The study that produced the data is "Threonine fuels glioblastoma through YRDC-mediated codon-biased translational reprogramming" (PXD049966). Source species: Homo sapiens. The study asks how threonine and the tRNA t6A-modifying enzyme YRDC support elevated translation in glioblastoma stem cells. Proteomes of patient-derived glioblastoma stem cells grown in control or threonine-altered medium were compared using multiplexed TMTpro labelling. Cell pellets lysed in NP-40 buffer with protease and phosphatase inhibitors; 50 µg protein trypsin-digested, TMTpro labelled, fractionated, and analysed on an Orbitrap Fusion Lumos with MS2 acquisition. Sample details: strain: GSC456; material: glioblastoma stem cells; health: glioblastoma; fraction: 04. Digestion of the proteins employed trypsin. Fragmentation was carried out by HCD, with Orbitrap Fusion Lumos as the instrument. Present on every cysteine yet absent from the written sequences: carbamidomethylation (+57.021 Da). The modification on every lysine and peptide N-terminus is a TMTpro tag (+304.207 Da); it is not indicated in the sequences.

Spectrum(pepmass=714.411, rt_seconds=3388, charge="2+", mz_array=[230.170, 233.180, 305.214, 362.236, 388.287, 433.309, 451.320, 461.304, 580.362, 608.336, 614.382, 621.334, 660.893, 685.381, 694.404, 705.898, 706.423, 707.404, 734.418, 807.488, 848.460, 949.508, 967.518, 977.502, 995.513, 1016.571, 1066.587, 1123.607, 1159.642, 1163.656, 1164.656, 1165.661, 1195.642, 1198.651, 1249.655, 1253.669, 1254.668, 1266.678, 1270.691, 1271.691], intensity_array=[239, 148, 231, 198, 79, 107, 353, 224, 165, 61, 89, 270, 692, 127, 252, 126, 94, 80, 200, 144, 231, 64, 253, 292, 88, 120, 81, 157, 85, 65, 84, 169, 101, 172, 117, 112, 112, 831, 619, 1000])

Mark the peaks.
ion	m/z
y1	451.320
y2	580.362
y3	694.404
y4	807.488
y5	967.518
y6	1066.587
b1	362.236
b2	461.304
b3	621.334
b4	734.418
b5	848.460
b6	977.502
y5-H2O	949.508
a2	433.309
a4	706.423
precursor-NH3 2+	705.898
tag ion	305.214

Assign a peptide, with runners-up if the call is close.
GVCLNEK, probability 0.99